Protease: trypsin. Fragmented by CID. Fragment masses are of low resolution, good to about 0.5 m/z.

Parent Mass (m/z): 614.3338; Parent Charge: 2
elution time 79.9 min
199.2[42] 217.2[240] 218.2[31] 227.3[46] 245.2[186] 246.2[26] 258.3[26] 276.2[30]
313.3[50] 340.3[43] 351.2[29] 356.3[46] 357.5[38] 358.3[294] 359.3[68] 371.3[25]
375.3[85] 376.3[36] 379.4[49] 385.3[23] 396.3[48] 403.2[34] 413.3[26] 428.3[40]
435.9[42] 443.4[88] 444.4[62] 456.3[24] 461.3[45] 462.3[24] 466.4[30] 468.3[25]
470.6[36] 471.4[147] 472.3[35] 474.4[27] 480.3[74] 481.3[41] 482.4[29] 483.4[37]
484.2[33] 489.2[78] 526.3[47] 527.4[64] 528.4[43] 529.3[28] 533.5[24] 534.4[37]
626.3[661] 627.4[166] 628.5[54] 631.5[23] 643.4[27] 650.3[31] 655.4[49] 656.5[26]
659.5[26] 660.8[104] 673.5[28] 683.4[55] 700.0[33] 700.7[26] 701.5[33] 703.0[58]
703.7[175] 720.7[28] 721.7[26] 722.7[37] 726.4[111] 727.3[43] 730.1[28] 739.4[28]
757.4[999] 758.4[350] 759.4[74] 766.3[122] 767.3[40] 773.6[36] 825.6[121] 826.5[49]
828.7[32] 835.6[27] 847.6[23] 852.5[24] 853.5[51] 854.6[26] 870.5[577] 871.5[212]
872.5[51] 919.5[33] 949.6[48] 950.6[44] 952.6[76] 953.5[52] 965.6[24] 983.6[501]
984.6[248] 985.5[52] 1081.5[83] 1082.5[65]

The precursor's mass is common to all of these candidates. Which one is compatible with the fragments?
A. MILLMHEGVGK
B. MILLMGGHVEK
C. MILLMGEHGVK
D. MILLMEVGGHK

Choice B (MILLMGGHVEK). Matched b and y fragment ions: 13 for A, 16 for B, 13 for C and 11 for D.

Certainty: very strong, 99%
Explained peaks: y7 = 757.4; y6 = 626.3; y8 = 870.5; y9 = 983.6; y7 isotope = 758.4; b3 = 358.3; y9 isotope = 984.6; a2 = 217.2; y8 isotope = 871.5; b2 = 245.2; y6 isotope = 627.4; b4 = 471.4; a8 = 825.6; a4 = 443.4; y3 = 375.3; b10 = 1081.5; b9 = 952.6; b3 isotope = 359.3; b10 isotope = 1082.5; b9 isotope = 953.5; b3-H2O = 340.3; b4 isotope = 472.3; y2 = 276.2; y7-H2O = 739.4; b6 = 659.5; y9-H2O = 965.6; y8-H2O = 852.5